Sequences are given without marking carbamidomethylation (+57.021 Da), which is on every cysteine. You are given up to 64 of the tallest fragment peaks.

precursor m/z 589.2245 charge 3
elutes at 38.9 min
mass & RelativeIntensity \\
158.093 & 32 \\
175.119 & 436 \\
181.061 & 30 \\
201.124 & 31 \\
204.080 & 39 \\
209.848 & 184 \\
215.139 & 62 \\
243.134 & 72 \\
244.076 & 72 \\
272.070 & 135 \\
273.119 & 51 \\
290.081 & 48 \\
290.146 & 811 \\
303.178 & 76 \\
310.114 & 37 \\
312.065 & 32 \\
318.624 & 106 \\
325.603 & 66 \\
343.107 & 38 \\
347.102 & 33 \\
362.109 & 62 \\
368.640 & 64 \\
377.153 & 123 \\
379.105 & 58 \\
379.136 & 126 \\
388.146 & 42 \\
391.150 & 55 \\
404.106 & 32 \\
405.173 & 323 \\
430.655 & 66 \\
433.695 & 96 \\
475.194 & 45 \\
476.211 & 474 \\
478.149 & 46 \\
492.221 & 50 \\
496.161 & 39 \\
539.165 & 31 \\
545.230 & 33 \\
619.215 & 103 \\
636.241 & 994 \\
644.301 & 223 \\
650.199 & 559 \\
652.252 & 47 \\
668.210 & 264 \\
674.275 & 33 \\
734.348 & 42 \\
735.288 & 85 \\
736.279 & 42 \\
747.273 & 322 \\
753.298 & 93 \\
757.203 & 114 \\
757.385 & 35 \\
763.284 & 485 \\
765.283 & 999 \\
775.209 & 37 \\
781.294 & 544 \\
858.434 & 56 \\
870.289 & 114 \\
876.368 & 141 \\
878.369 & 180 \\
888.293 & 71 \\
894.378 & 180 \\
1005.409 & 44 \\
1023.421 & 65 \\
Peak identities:
y1+ +R: 175.119
y2+ +D: 290.146
y3+ +D: 405.173
y4+ +A: 476.211
y5+ +C: 636.241
y5++: 318.624
y6+ +E: 765.283
y7+ +L: 878.369
b2+ +EC: 290.081
b6+: 775.209
b7+ +L: 888.293
y1-NH3+: 158.093
y2-NH3+: 273.119
y3-NH3+: 388.146
y5-NH3+: 619.215
y5-NH3++: 310.114
y6-H2O+: 747.273
y9-NH3++: 545.230
b2-H2O+: 272.070
b6-H2O+: 757.203
b6-H2O++: 379.105
b7-H2O+: 870.289
int LE-CO: 215.139
int LE: 243.134
int CAD: 347.102
Proposed sequence: ECCH[+15.9949]GDLLECADDR (0.70)
Measured neutral mass: 1764.652 Da

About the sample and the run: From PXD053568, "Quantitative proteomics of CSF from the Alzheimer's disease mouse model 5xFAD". The sample was sourced from Mus musculus. Experimental condition: material: cerebrospinal fluid. The protease here was trypsin. Spectra were acquired by HCD fragmentation; the instrument was Q Exactive HF.